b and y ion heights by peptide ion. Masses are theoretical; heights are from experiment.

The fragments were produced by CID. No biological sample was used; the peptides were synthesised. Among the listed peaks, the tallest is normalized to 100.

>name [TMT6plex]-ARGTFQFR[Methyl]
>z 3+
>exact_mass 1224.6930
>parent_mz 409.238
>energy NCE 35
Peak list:
890.505=4 "b6";
769.399=11 "y6";
762.446=2 "b5";
712.378=6 "y5";
611.330=25 "y4";
519.290=42 "b7++";
514.330=100 "b3";
464.262=59 "y3";
463.254=3 "y7++";
445.756=100 "b6++";
385.203=18 "y6++";
381.727=26 "b5++";
336.203=76 "y2";
308.192=7 "b4++";
306.169=7 "y4++";
301.207=12 "b1";
257.669=12 "b3++";
232.634=1 "y3++";
229.158=25 "b2++";
189.135=32 "y1"

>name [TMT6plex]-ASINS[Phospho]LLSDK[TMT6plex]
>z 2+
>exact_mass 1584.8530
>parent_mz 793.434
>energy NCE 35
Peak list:
1285.660=7 "y9";
1210.592=43 "b9";
1198.628=4 "y8";
1095.565=6 "b8";
1085.544=3 "y7";
1008.533=20 "b7";
971.501=6 "y6";
895.449=2 "b6";
804.503=33 "y5";
782.365=5 "b5";
691.419=23 "y4";
643.334=4 "y9++";
615.366=14 "b4";
578.335=32 "y3";
501.323=12 "b3";
491.303=13 "y2";
486.254=1 "y6++";
388.239=7 "b2";
376.276=100 "y1";
301.207=10 "b1"

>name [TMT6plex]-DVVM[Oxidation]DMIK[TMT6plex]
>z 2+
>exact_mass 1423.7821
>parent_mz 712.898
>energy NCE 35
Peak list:
805.396=50 "b5";
620.400=100 "y3";
543.334=17 "b3";
444.266=17 "b2";
376.276=33 "y1";
345.197=17 "b1"

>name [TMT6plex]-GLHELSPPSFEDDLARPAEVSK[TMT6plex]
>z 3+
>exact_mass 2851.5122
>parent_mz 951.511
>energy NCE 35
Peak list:
1987.033=2 "y16";
1889.981=1 "y15";
1653.796=9 "b13";
1558.827=1 "y12";
1538.769=8 "b12";
1429.785=2 "y11";
1423.742=4 "b11";
1314.758=5 "y10";
1294.699=1 "b10";
1283.671=3 "y21++";
1227.129=22 "y20++";
1199.731=9 "y9";
1195.613=3 "b20++";
1158.600=23 "y19++";
1147.631=3 "b9";
1146.079=14 "b19++";
1094.078=43 "y18++";
1086.647=4 "y8";
1081.558=2 "b18++";
1060.599=1 "b8";
1046.039=2 "b17++";
1037.536=45 "y17++";
1015.610=4 "y7";
997.513=15 "b16++";
994.020=100 "y16++";
963.546=2 "b7";
919.462=11 "b15++";
896.968=7 "y14++";
883.944=3 "b14++";
866.493=40 "b6";
859.509=37 "y6";
853.452=4 "y13++";
827.402=5 "b13++";
779.461=29 "b5";
769.888=3 "b12++";
762.456=4 "y5";
715.396=16 "y11++";
712.375=1 "b11++";
691.419=5 "y4";
666.377=33 "b4";
657.883=49 "y10++";
600.369=54 "y9++";
562.376=12 "y3";
543.827=4 "y8++";
537.335=16 "b3";
508.309=2 "y7++";
463.308=6 "y2";
430.258=1 "y6++";
400.276=11 "b2";
376.276=4 "y1";
287.192=3 "b1"

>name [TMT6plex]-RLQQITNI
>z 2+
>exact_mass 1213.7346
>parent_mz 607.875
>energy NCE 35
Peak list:
1083.647=1 "b7";
969.604=5 "b6";
868.557=8 "b5";
755.473=3 "b4";
627.414=3 "b3";
542.327=100 "b7++";
499.355=2 "b2";
485.306=15 "b6++";
434.782=8 "b5++";
386.271=3 "b1";
378.240=5 "b4++";
347.193=1 "y3";
246.145=2 "y2"

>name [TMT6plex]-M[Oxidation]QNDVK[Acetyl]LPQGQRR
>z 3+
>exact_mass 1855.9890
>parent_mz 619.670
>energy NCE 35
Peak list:
1116.592=2 "b7";
1003.508=3 "b6";
854.495=1 "y7";
841.946=11 "b12++";
833.402=7 "b5";
741.411=11 "y6";
740.903=3 "y12++";
734.334=37 "b4";
699.866=1 "b10++";
676.873=2 "y11++";
671.355=14 "b9++";
562.338=100 "y9++";
512.804=3 "y8++";
505.264=1 "b2";
502.258=3 "b6++";
427.751=3 "y7++";
377.206=2 "b1";
371.209=7 "y6++";
230.143=2 "y3++"

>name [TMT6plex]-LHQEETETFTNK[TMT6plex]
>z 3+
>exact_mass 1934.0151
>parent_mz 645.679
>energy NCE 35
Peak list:
1198.615=1 "y8";
1197.595=2 "b8";
1096.547=8 "b7";
1069.573=2 "y7";
968.525=4 "y6";
967.505=2 "b6";
866.457=5 "b5";
839.482=21 "y5";
780.381=22 "b11++";
738.435=31 "y4";
737.414=4 "b4";
728.362=2 "y10++";
723.359=64 "b10++";
672.835=29 "b9++";
664.333=35 "y9++";
608.372=4 "b3";
599.301=92 "b8++";
591.366=100 "y3";
548.777=64 "b7++";
535.290=4 "y7++";
490.319=60 "y2";
484.256=21 "b6++";
480.313=6 "b2";
433.732=14 "b5++";
420.245=2 "y5++";
376.276=22 "y1";
369.211=6 "b4++";
304.690=1 "b3++";
296.187=2 "y3++"

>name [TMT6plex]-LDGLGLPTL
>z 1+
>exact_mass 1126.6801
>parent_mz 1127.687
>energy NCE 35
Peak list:
996.593=13 "b8";
895.545=2 "b7";
798.492=92 "b6";
785.440=3 "y8";
685.408=19 "b5";
670.413=2 "y7";
628.387=7 "b4";
515.303=3 "b3";
458.281=100 "b2";
343.254=5 "b1";
330.202=2 "y3"

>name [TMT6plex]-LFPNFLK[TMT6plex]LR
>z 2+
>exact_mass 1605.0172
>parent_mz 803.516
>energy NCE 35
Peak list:
1431.913=13 "b8";
1318.829=5 "b7";
1263.777=50 "y8";
1116.709=100 "y7";
1019.656=4 "y6";
961.571=3 "b6";
905.613=4 "y5";
848.487=3 "b5";
758.545=4 "y4";
716.460=15 "b8++";
701.418=3 "b4";
659.918=8 "b7++";
645.461=5 "y3";
632.392=22 "y8++";
558.858=9 "y7++";
490.323=43 "b2";
343.254=38 "b1"

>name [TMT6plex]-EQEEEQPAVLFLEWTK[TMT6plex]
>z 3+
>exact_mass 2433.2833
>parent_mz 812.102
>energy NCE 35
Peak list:
376.276=100 "y1"

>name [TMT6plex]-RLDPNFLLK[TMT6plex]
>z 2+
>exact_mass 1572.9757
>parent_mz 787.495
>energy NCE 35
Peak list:
1198.715=6 "b8";
1188.719=2 "y8";
1085.630=2 "b7";
1075.635=2 "y7";
972.546=2 "b6";
960.608=97 "y6";
825.478=1 "b5";
749.512=3 "y4";
614.382=100 "b3";
602.444=3 "y3";
543.319=1 "b7++";
499.355=2 "b2";
489.360=5 "y2";
386.271=4 "b1";
376.276=10 "y1"